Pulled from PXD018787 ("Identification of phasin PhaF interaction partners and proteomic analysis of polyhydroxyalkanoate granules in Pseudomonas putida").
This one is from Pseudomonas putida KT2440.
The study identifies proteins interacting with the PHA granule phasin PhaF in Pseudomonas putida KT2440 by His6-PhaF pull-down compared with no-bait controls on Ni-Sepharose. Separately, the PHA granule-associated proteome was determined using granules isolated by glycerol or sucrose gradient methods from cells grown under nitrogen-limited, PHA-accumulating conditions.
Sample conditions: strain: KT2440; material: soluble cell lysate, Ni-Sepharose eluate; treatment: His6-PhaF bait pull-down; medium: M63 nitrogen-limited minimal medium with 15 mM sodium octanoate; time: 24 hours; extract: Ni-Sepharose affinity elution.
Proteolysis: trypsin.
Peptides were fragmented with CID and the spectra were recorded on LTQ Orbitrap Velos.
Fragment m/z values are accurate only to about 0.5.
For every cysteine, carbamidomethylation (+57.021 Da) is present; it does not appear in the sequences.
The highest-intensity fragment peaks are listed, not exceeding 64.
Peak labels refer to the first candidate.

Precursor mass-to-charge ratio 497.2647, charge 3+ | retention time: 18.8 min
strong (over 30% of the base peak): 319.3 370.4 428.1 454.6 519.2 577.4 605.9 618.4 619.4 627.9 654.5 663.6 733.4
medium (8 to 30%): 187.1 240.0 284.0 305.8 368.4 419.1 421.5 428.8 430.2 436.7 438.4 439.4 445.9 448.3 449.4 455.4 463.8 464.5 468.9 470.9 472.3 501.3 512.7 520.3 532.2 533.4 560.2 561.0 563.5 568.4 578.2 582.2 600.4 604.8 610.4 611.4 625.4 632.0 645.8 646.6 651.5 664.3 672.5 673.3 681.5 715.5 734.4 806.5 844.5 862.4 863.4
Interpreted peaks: 319.3 -> y3; 448.3 -> y4; 519.2 -> y5; 618.4 -> y6; 733.4 -> y7; 862.4 -> y8; 645.8 -> y12²⁺; 681.5 -> y13²⁺; 454.6 -> y13³⁺; 436.7 -> b8²⁺; 501.3 -> y5-H2O; 610.4 -> b6-H2O; 611.4 -> b6-NH3; 370.4 -> b7-H2O²⁺; 577.4 -> b11-H2O²⁺; 627.9 -> b12-H2O²⁺; 663.6 -> b13-H2O²⁺; 600.4 -> y6-H2O or a6; 672.5 -> b13²⁺ or y13-H2O²⁺; 520.3 -> y5+i; 619.4 -> y6+i; 734.4 -> y7+i; 863.4 -> y8+i
Proposed sequence: QAKKTAEDVAETAK
Reliability: 0.99
Other contenders: -
Mods: none; Molecular formula: C62H108N18O24; Calculated mass: 1488.7784 Da; Mass error: -4.1 ppm; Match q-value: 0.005; From protein: Polyhydroxyalkanoate granule-associated protein GA2 (PP_5007, Q88D21); Protein positions: 57-70; Order not fixed by the main ion series: K3-A6, T12-K14